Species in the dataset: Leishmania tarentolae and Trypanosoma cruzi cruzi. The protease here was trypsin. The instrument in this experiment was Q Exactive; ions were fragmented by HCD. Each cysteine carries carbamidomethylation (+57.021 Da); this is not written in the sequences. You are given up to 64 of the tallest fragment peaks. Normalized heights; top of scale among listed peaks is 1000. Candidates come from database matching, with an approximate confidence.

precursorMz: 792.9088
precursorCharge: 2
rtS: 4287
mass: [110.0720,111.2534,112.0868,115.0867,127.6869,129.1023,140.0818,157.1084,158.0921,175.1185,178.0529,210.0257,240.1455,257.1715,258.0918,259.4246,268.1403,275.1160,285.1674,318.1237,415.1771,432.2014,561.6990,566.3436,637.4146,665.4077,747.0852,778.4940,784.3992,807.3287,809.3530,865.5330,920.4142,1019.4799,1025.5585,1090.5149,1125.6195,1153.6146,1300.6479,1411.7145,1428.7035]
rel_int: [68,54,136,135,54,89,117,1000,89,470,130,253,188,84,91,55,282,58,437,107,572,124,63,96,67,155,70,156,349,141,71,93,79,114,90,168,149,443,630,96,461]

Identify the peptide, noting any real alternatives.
{"RQPLAVLSCQPCR": "near certain, 99%"}

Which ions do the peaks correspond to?
157.11 (y(1)-H2O), 1300.65 (y(11)), 415.18 (y(3)-NH3), 175.12 (y(1)), 1428.70 (y(12)), 1153.61 (b(10)), 285.17 (b(2)), 784.40 (prec-NH3^2+), 268.14 (b(2)-NH3), 1090.51 (y(9)), 778.49 (b(7)), 665.41 (b(6)), 1125.62 (a(10)), 807.33 (y(6)), 112.09 (imm. R-NH3), 432.20 (y(3)), 1019.48 (y(8)), 318.12 (y(2)-NH3), 566.34 (b(5)), 865.53 (b(8)), 258.09 (internal-PC), 1025.56 (b(9)), 158.09 (y(1)-NH3), 257.17 (a(2)), 920.41 (y(7)), 637.41 (a(6))